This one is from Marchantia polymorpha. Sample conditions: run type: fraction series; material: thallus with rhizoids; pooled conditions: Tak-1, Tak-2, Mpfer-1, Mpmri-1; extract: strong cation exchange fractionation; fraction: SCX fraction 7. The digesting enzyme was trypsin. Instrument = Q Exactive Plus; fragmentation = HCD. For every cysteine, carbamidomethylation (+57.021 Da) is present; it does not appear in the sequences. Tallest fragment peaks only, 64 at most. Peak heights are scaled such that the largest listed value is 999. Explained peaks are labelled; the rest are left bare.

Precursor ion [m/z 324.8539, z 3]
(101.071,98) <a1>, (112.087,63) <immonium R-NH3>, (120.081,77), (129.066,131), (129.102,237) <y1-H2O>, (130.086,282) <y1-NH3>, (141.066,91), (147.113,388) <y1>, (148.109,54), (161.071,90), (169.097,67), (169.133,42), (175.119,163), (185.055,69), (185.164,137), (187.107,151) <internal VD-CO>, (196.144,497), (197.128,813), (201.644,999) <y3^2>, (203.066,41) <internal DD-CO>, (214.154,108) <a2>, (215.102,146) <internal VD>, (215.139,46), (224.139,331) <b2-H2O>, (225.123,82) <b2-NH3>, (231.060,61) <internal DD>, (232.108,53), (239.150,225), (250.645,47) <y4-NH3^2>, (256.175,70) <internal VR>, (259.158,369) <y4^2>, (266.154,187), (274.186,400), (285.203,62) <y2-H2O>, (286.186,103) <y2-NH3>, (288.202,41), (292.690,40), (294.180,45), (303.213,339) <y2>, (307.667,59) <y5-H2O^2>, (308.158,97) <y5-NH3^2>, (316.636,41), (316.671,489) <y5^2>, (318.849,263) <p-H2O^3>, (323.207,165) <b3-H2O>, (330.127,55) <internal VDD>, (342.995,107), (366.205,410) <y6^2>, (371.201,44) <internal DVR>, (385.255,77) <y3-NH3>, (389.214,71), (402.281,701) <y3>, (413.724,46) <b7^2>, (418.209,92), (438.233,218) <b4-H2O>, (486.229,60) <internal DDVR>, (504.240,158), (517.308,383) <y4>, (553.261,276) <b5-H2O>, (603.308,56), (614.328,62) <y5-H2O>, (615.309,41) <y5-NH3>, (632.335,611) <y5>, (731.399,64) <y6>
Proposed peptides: {"QLVDDVRK": "near certain"}
Mods: none
Elemental formula: C41H73N13O14
Calculated monoisotopic mass: 971.5400 Da
Error: -0.1 ppm
Backbone bonds with an ion: 6 of 7
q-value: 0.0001
From protein: 6-phosphogluconate dehydrogenase, decarboxylating (Mp_6g16320, A0AAF6BSN3)
Measured neutral mass: 971.540 Da
Residues whose order the peaks leave open: Q1-L2